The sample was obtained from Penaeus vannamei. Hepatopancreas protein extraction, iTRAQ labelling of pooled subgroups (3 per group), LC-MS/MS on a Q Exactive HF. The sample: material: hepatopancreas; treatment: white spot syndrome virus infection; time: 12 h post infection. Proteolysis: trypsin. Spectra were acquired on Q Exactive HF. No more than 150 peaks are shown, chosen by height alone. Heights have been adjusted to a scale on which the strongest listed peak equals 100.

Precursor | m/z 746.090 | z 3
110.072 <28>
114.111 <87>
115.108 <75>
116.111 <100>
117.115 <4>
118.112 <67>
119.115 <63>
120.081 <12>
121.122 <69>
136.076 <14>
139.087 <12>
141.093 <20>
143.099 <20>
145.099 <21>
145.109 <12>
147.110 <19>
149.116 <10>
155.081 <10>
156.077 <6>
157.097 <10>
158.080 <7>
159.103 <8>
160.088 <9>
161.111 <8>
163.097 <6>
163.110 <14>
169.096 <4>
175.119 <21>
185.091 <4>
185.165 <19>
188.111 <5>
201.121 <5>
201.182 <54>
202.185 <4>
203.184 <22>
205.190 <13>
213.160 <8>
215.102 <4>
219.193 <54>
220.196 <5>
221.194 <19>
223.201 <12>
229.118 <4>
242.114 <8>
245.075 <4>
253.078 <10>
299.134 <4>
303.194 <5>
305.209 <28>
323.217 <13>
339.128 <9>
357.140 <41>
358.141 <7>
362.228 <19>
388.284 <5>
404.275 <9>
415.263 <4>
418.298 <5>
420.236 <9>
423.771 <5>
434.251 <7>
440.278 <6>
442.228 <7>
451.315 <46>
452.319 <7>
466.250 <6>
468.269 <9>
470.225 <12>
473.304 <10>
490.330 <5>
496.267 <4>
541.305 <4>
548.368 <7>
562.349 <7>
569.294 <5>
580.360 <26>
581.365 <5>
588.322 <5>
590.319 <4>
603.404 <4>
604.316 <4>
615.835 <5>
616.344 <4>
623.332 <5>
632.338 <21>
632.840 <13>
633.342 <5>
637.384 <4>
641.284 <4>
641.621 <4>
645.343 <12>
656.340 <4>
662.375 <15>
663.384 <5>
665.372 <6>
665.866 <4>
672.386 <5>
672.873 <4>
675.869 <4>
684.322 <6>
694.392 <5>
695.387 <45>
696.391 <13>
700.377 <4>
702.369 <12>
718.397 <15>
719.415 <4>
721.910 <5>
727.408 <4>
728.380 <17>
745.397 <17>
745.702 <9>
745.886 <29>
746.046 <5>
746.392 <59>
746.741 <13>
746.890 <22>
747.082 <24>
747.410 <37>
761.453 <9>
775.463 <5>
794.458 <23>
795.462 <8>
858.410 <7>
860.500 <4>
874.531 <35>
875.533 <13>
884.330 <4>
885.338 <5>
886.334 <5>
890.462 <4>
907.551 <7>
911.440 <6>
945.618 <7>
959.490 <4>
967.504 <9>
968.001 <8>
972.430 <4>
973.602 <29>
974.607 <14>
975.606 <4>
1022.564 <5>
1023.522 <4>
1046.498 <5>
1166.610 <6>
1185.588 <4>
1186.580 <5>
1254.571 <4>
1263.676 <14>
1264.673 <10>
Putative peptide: VLGK[+304.2054]GDVPGSDLVDEK[+304.2054] (high)
Molecular formula: C84[13C]14H166N24[15N]2O32
Theoretical neutral mass: 2235.2572 Da
Explained intensity: 46%
Bond coverage: 10 of 15
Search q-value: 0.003
From protein: serine--tRNA ligase (C7M84_022485, A0A423U6I5)
Location: 248-263
Precursor neutral mass: 2235.248 Da
Residues whose order the peaks leave open: V1-L2, G3-D6, G9-S10
Marked peaks: 114.111 = reporter ion; 115.108 = reporter ion; 116.111 = reporter ion; 117.115 = reporter ion; 118.112 = reporter ion; 119.115 = reporter ion; 121.122 = reporter ion; 185.165 = a(2); 213.160 = b(2); 242.114 = PGS internal; 357.140 = PGSD internal; 358.141 = PGSD internal isotope; 451.315 = y(1); 452.319 = y(1) isotope; 470.225 = PGSDL internal; 562.349 = y(2)-H2O; 569.294 = PGSDLV internal; 580.360 = y(2); 581.365 = y(2) isotope; 623.332 = y(9)-H2O 2+; 632.338 = y(9) 2+; 632.840 = y(9) 2+ isotope; 633.342 = y(9) 2+ 2nd isotope; 662.375 = GK[+304.2054]GD internal; 663.384 = GK[+304.2054]GD internal isotope; 665.372 = b(11) 2+; 672.873 = y(10)-H2O 2+; 695.387 = y(3); 696.391 = y(3) isotope; 721.910 = b(12) 2+; 794.458 = y(4); 795.462 = y(4) isotope; 874.531 = b(6); 875.533 = b(6) isotope; 907.551 = y(5); 973.602 = b(7); 974.607 = b(7) isotope; 975.606 = b(7) 2nd isotope; 1022.564 = y(6); 1166.610 = y(8); 1263.676 = y(9); 1264.673 = y(9) isotope